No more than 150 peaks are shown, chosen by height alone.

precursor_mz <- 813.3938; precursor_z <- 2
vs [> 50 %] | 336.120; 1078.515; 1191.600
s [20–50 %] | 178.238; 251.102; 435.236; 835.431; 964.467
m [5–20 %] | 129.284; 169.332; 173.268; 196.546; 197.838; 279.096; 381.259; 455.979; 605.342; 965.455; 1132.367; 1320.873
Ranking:
  DYGVLNEETGIPYR - confident
Calculated mass: 1624.7733 Da
Intensity explained: 79%
Bond coverage: 8 of 13
Order not shown by the fragments: D1-Y2, E8-T9, G10-I11, P12-R14
Fragment matches:
ion	m/z
a2	251.102
b2	279.096
b3	336.120
y3	435.236
y5	605.342
y7	835.431
y8	964.467
y9	1078.515
y10	1191.600

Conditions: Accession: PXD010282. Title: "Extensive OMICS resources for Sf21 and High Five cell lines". Species in the dataset: Spodoptera frugiperda and Trichoplusia ni. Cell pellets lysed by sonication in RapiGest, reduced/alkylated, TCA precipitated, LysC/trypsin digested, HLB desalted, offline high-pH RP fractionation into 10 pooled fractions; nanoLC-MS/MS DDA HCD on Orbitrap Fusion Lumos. Recorded for this sample: strain: High Five; material: cells; extract: tryptic peptides, high pH reversed-phase prefractionated; method: MaxQuant Andromeda peak list, HCD FTMS. Cleavage enzyme: trypsin. Note that fragments of known charge are reported as if singly charged.